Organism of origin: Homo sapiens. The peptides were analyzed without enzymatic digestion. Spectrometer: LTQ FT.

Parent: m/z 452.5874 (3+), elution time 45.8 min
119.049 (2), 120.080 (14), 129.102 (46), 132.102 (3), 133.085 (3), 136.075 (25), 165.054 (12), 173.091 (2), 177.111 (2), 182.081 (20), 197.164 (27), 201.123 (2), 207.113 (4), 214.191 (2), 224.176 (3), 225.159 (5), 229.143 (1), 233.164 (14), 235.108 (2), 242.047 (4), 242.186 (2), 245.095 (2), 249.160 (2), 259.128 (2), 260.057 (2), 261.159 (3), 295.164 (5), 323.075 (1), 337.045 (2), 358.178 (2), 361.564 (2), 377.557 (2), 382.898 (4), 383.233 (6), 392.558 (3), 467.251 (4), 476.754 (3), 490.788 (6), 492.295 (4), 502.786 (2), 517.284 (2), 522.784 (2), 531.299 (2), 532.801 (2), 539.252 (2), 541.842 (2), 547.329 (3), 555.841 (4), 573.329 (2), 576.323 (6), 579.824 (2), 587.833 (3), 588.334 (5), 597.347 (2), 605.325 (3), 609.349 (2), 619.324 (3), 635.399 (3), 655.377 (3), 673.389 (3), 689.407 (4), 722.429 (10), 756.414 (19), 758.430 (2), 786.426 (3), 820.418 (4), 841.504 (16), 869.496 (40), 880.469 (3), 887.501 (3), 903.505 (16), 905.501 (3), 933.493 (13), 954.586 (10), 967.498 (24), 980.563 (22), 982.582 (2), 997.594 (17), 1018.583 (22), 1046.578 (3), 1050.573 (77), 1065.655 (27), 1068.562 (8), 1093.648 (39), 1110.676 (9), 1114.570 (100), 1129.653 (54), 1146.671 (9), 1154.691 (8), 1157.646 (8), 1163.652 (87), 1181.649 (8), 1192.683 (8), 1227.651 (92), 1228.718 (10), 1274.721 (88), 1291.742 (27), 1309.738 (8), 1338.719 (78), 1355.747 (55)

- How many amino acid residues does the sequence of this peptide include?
  Its length is 11 residues.

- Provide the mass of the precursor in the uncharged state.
  1354.740 Da, where the mass equals 3 times (m/z − 1.00728).

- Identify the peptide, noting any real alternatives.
  KIFSGRKPM[Oxidation]LY [0.99]

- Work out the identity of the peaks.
  - imm F, 120.08
- imm Y, 136.08
- y1, 182.08
- a2, 214.19
- b2-H2O, 224.18
- b2-NH3, 225.16
- b2, 242.19
- y2, 295.16
- int PM[Oxidation]L, 358.18
- b9-NH3++, 522.78
- b9++, 531.30
- y4, 539.25
- y10-H2O++, 605.33
- b6, 689.41
- y7, 880.47
- y8-CH4SO, 903.51
- y8, 967.50
- b9-CH4SO, 997.59
- y9-CH4SO, 1050.57
- b10-CH4SO, 1110.68
- y9, 1114.57
- b10-NH3, 1157.65
- y10-CH4SO, 1163.65
- y10, 1227.65
- prec, 1355.75

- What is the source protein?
  Carnitine O-palmitoyltransferase 1, liver isoform (CPT1A, P50416), residues 155 to 165.